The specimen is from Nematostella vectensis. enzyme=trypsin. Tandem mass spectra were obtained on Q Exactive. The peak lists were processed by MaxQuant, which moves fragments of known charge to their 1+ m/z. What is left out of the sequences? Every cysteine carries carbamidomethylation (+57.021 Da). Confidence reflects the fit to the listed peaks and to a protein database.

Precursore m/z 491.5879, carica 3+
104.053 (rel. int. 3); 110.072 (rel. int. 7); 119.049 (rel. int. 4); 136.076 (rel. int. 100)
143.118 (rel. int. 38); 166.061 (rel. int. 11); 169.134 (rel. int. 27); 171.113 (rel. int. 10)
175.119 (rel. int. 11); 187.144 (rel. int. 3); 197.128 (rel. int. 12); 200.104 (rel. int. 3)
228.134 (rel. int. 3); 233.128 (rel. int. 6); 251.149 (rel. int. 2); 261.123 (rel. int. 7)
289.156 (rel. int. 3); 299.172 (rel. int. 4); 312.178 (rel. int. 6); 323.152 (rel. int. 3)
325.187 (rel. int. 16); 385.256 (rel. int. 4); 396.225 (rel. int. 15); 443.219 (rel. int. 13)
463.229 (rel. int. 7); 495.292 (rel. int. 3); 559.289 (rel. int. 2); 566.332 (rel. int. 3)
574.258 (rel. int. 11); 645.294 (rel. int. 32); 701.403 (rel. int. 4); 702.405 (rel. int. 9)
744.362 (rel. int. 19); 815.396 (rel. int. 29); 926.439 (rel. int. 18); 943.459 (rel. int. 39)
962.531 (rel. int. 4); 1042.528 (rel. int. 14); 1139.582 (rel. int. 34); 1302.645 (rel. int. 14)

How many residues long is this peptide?
It has 13 residues.

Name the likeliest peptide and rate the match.
GLYPVQAVAMMHR
Probability: 99%

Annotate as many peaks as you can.
immonium Y (136.076), y8 (943.459), a2 (143.118), y10 (1139.582), y5 (645.294), y7 (815.396), internal PV-CO (169.134), y6 (744.362), y8-NH3 (926.439), internal PVQ (325.187), internal PVQA (396.225), y11 (1302.645), y9 (1042.528), y3 (443.219), internal PV (197.128), y4 (574.258), y1 (175.119), b2 (171.113), internal YP (261.123), immonium H (110.072), y2 (312.178), internal YP-CO (233.128), internal VQA (299.172), immonium M (104.053), internal QA (200.104), internal PVQAVA (566.332), internal VQ (228.134), internal PVQAV (495.292), y5^2+ (323.152)

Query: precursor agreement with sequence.
The error is -0.6 ppm relative to the theoretical m/z of 491.5882.

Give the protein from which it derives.
Pyruvate kinase (NEMVEDRAFT_v1g157664, A7RER9), residues 363 to 375.